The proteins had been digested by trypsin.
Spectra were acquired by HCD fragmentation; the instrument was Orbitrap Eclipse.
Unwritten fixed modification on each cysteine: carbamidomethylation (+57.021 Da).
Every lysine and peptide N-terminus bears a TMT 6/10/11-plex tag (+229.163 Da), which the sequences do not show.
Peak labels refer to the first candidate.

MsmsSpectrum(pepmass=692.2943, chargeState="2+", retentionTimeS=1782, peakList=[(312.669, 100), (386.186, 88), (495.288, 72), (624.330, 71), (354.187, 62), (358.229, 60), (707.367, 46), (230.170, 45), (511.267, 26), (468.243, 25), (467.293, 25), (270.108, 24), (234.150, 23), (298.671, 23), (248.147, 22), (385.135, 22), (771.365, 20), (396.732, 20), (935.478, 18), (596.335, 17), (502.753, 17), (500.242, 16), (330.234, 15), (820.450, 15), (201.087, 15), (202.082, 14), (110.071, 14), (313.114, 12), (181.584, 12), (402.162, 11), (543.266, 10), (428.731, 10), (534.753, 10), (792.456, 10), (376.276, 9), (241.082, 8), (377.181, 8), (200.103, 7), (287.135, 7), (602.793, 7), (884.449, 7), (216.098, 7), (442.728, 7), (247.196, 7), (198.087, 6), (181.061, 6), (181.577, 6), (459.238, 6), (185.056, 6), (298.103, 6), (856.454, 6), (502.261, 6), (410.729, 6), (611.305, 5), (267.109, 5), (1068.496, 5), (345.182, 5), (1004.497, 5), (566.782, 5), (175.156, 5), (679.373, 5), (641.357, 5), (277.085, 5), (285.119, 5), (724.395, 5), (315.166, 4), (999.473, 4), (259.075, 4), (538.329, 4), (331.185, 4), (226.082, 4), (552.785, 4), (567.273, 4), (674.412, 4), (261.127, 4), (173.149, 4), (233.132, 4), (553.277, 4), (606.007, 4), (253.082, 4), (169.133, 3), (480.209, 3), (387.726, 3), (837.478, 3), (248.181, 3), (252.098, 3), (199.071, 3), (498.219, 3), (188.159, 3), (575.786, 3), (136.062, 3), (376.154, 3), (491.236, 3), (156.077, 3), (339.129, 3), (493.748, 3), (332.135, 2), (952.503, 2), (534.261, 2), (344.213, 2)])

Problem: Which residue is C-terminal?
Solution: Alanine [A].

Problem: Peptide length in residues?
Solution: 9 residues long.

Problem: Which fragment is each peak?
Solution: b1 +Q = 358.229 | b2 +H = 495.288 | b3 +E = 624.330 | b4 +M(ox) = 771.365 | b4++ = 386.186 | b5 +L = 884.449 | b5++ = 442.728 | b6 +D = 999.473 | b6++ = 500.242 | y2-H2O = 200.103 | y2-NH3 = 201.087 | y3-H3PO4 = 287.135 | y4-H3PO4 = 402.162 | b4-CH4SO = 707.367 | b4-H2O++ = 377.181 | b5-CH4SO = 820.450 | b6-CH4SO = 935.478 | b6-H2O++ = 491.236 | b7-H3PO4 = 1068.496 | b7-H3PO4++ = 534.753 | a1 = 330.234 | a2 = 467.293 | a3 = 596.335 | a5 = 856.454 | int(M(ox)LD) = 376.154 | imm. H = 110.071 | intact tag = 230.170

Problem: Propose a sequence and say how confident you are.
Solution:
  QHEM(ox)LDS(ph)QA, almost certain

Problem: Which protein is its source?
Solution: Glideosome-associated protein 40, putative (PF3D7_0515700, Q8I3V1), residues 448 to 456.

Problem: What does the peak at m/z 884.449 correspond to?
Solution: The peak at m/z 884.449 is the ion b5, which here means the first 5 residues (QHEML), charge 1+.

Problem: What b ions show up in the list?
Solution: b1, b2, b3, b4, b5 and b6.